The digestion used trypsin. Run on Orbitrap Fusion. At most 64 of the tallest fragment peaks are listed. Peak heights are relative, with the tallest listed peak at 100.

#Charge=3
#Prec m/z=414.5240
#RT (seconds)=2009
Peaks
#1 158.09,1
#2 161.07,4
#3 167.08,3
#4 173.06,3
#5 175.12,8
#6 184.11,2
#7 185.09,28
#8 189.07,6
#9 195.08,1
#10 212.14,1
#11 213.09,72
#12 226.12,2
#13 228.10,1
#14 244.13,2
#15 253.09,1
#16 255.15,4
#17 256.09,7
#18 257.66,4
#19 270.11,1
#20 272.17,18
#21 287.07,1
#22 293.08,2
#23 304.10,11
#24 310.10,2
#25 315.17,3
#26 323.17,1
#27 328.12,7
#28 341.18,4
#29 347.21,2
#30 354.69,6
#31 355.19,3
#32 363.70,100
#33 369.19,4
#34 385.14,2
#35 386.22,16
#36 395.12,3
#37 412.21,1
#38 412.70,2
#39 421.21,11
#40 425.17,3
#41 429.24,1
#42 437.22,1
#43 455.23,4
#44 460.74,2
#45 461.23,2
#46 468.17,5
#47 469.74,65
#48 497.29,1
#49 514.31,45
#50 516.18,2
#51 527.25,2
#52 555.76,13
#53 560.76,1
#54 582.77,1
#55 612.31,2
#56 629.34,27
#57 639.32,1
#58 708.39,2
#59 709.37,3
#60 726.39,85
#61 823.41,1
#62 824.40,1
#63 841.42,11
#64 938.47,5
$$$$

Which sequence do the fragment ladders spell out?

From precursor m/z 414.5240 and charge 3+, the neutral mass comes to 1240.550 Da.

From the C-terminus, the y series, with water plus one proton (19.018) as its origin:
y1 175.12: +156.10 = R
y2 272.17: +97.05 = P
y3 386.22: +114.05 = N
y4 514.31: +128.09 = K
y5 629.34: +115.03 = D
y6 726.39: +97.05 = P
y7 841.42: +115.03 = D
y8 938.47: +97.05 = P
Taking the last y ion from MH+ leaves 303.09 = a stretch that the mass alone does not identify

Here is the b series, read from the N-terminus and starting from a proton (1.007):
b2 189.07: +188.06 = a gap, perhaps G + M, or S + T
b3 304.10: +115.03 = D
b5 516.18: +212.08 = a gap, perhaps D + P

Sequence with mass gaps: {188.06}DPDPDKNPR.

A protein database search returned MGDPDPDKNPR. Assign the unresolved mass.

The gap of 188.06 is MG, calculated 188.062.
Whole peptide: calculated 1240.551 Da, measured 1240.550.

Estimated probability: 0.99
Fragment annotation: y1 (175.12), y2 (272.17), y3 (386.22), y4 (514.31), y4^2 (257.66), y5 (629.34), y5^2 (315.17), y6 (726.39), y6^2 (363.70), y7 (841.42), y7^2 (421.21), y8 (938.47), y8^2 (469.74), y9^2 (527.25), y10^2 (555.76), b2 (189.07), b3 (304.10), b5 (516.18), y1-NH3 (158.09), y2-NH3 (255.15), y3-NH3 (369.19), y4-NH3 (497.29), y5-NH3 (612.31), y6-H2O (708.39), y6-NH3 (709.37), y6-H2O^2 (354.69), y6-NH3^2 (355.19), y7-H2O (823.41), y7-NH3 (824.40), y7-H2O^2 (412.21), y7-NH3^2 (412.70), y8-H2O^2 (460.74), a2 (161.07), int. GD (173.06), int. DP-CO (185.09), int. DP (213.09), int. DK (244.13), int. GDP (270.11), int. DPD (328.12), int. PDK (341.18), int. GDPD (385.14), int. DPDP (425.17), int. PDKN (455.23)